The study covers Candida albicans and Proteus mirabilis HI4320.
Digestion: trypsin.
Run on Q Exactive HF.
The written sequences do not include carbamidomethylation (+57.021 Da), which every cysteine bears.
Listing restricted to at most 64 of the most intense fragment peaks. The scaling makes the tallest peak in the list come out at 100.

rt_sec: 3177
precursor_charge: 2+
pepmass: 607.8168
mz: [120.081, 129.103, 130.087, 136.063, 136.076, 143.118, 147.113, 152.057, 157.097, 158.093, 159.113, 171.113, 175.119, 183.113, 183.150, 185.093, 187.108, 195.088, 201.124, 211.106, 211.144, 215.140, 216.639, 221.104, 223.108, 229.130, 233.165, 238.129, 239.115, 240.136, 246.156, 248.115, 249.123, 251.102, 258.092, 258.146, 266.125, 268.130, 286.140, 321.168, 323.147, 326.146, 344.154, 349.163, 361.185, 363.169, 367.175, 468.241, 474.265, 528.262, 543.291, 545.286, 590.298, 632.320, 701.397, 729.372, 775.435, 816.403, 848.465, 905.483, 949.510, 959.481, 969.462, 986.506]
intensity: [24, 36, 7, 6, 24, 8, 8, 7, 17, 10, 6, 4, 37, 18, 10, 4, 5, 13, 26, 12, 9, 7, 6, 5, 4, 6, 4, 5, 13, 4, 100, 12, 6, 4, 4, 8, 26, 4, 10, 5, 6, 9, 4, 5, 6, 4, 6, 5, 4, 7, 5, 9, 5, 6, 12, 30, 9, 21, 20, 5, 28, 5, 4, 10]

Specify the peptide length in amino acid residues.
11 residues in total.

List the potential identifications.
AGHTFNLLDAR [confident]

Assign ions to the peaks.
y(2) (246.156), y(1) (175.119), y(8) (949.510), b(3) (266.125), imm. F (120.081), y(7) (848.465), internal HT (239.115), internal GH (195.088), y(6) (701.397), b(3)-H2O (248.115), y(1)-NH3 (158.093), internal TF (249.123), y(3) (361.185), y(2)-NH3 (229.130), b(4) (367.175), b(4)-H2O (349.163), a(3) (238.129), internal HT-H2O (221.104), internal TFN (363.169), y(3)-NH3 (344.154), y(4) (474.265)

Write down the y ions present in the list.
y1, y2, y3, y4, y6, y7 and y8.

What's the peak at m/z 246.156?
You are looking at y(2) at m/z 246.156, which corresponds to the last 2 residues (AR), charge 1+.

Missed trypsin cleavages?
It has none.